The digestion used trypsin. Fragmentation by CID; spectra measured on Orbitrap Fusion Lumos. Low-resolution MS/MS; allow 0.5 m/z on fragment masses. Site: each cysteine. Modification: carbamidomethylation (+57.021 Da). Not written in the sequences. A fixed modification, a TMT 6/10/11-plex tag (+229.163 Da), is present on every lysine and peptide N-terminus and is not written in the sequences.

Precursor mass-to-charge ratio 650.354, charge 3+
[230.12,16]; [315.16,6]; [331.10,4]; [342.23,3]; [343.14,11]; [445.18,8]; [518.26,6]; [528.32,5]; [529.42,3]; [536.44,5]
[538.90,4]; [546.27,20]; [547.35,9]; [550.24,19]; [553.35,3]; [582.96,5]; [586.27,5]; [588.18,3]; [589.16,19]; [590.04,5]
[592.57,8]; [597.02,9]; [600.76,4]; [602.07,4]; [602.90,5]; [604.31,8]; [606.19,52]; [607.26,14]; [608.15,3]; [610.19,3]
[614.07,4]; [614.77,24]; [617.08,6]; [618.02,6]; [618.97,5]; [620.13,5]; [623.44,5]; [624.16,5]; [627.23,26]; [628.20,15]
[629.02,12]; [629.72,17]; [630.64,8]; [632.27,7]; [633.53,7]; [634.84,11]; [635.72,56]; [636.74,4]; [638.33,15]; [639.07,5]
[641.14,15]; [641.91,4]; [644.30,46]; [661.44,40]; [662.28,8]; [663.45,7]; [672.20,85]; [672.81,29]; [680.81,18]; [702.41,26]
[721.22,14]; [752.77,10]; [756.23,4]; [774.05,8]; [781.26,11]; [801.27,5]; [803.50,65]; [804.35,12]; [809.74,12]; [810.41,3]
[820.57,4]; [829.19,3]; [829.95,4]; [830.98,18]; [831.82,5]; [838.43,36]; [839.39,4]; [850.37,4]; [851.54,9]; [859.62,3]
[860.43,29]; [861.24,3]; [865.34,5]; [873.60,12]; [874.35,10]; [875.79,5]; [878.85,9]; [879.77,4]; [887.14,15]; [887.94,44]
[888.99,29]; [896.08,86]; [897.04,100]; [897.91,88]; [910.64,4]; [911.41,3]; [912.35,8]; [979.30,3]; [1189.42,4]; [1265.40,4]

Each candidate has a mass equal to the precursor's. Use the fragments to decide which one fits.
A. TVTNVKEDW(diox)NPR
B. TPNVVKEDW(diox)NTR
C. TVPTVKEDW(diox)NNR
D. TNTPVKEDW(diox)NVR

Choose D, TNTPVKEDW(diox)NVR. The counts of b and y ions that match are 6 for A, 6 for B, 9 for C and 16 for D.

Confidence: 0.90
Explained peaks: [(672.20, "b_8++"), (606.19, "y_4"), (644.30, "precursor-H2O+++"), (887.94, "b_11++"), (838.43, "b_10++"), (702.41, "y_9++"), (614.77, "b_7++"), (546.27, "b_3"), (550.24, "b_6++"), (721.22, "y_5"), (607.26, "y_4 M+1"), (809.74, "y_11++"), (781.26, "b_9++"), (752.77, "y_10++"), (547.35, "b_3 M+1"), (604.31, "y_7++"), (445.18, "b_2"), (518.26, "a_3"), (528.32, "b_3-H2O"), (850.37, "y_6"), (331.10, "b_1")]